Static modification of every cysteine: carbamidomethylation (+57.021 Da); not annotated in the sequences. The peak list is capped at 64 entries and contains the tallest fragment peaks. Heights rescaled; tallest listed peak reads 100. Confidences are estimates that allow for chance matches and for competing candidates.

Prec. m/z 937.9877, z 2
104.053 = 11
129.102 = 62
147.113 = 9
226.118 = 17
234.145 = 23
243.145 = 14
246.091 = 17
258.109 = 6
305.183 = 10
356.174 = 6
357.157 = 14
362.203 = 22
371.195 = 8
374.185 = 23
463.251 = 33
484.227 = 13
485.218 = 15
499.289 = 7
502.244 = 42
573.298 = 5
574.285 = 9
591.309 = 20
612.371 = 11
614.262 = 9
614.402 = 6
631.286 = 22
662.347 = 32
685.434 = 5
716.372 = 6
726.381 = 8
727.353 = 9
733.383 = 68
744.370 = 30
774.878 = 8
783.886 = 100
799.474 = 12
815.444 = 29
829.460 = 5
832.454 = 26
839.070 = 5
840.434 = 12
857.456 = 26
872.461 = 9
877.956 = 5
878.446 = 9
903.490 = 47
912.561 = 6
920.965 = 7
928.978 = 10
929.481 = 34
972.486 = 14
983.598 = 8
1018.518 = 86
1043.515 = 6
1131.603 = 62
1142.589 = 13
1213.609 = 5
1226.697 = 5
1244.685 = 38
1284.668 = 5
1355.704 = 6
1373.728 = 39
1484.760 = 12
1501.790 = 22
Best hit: MNKQELIDAVAAQTGASK (prob. 99%)
PTMs: none | Error: +2.2 ppm | Matched intensity: 81% | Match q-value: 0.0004 | Organism: Burkholderia thailandensis | Measured neutral mass: 1873.961 Da | Residues whose order the peaks leave open: none
Fragment matches:
104.053 = 11 [Imm-M]
129.102 = 62 [y1-H2O+]
147.113 = 9 [y1+]
226.118 = 17 [?]
234.145 = 23 [y2+]
243.145 = 14 [internal NK]
246.091 = 17 [b2+]
258.109 = 6 [internal QE]
305.183 = 10 [y3+]
356.174 = 6 [b3-H2O+]
357.157 = 14 [b3-NH3+]
362.203 = 22 [y4+]
371.195 = 8 [internal QEL]
374.185 = 23 [b3+]
463.251 = 33 [y5+]
484.227 = 13 [?]
485.218 = 15 [b4-NH3+]
499.289 = 7 [internal KQEL]
502.244 = 42 [b4+]
573.298 = 5 [y6-H2O+]
574.285 = 9 [y6-NH3+]
591.309 = 20 [y6+]
612.371 = 11 [?]
614.262 = 9 [b5-NH3+]
614.402 = 6 [?]
631.286 = 22 [b5+]
662.347 = 32 [y7+]
685.434 = 5 [?]
716.372 = 6 [a6+]
726.381 = 8 [?]
727.353 = 9 [?]
733.383 = 68 [y8+]
744.370 = 30 [b6+]
774.878 = 8 [?]
783.886 = 100 [?]
799.474 = 12 [?]
815.444 = 29 [y16++]
829.460 = 5 [a7+]
832.454 = 26 [y9+]
839.070 = 5 [?]
840.434 = 12 [b7-NH3+]
857.456 = 26 [b7+]
872.461 = 9 [y17++]
877.956 = 5 [?]
878.446 = 9 [?]
903.490 = 47 [y10+]
912.561 = 6 [?]
920.965 = 7 [?]
928.978 = 10 [parent-H2O++]
929.481 = 34 [parent-NH3++]
972.486 = 14 [b8+]
983.598 = 8 [?]
1018.518 = 86 [y11+]
1043.515 = 6 [b9+]
1131.603 = 62 [y12+]
1142.589 = 13 [b10+]
1213.609 = 5 [?]
1226.697 = 5 [?]
1244.685 = 38 [y13+]
1284.668 = 5 [b12+]
1355.704 = 6 [y14-H2O+]
1373.728 = 39 [y14+]
1484.760 = 12 [y15-NH3+]
1501.790 = 22 [y15+]

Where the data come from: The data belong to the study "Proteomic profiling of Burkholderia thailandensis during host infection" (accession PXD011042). Organisms in this study: Homo sapiens and Burkholderia thailandensis. The sample: extract: total lysate (input); fraction: gel band 10. Proteins were digested with trypsin. Which instrument? Q Exactive.